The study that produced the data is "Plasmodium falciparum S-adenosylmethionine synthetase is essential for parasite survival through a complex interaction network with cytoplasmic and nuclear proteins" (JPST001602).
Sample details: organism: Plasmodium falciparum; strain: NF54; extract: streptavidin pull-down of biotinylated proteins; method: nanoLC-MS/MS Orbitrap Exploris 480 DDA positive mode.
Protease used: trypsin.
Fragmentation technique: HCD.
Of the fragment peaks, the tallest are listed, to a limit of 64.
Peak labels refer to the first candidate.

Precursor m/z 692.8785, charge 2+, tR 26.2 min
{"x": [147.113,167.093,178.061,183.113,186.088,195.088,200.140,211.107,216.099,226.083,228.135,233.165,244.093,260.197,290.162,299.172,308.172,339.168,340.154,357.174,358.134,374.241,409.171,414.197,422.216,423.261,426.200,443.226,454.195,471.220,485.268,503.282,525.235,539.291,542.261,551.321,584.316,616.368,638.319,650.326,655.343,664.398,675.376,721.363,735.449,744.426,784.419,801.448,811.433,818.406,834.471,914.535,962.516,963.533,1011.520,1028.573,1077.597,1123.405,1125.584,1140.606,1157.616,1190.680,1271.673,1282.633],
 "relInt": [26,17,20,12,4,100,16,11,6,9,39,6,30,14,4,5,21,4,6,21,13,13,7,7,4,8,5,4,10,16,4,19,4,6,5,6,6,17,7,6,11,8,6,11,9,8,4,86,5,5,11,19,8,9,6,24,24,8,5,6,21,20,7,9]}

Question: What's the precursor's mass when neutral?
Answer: The expression (m/z − 1.00728) × 2 evaluates to 1383.742 Da.

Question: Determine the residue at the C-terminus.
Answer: Lysine [K].

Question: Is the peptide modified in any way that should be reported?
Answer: No.

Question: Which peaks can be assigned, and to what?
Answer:
147.113  y(1) +K
260.197  y(2) +I
374.241  y(3) +N
503.282  y(4) +E
616.368  y(5) +I
744.426  y(6) +Q
801.448  y(7) +G
914.535  y(8) +I
1028.573  y(9) +N
1157.616  y(10) +E
1271.673  y(11) +N
228.135  b(2) +IN
357.174  b(3) +E
471.220  b(4) +N
1011.520  b(9)
485.268  y(4)-H2O
784.419  y(7)-NH3
211.107  b(2)-NH3
339.168  b(3)-H2O
340.154  b(3)-NH3
454.195  b(4)-NH3
200.140  a(2)
443.226  a(4)
186.088  GQ internal
216.099  NE-CO internal
226.083  NE-H2O internal
244.093  NE internal
299.172  IGQ internal
358.134  NEN internal
414.197  ENIG internal

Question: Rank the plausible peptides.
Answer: INENIGQIENIK (0.98)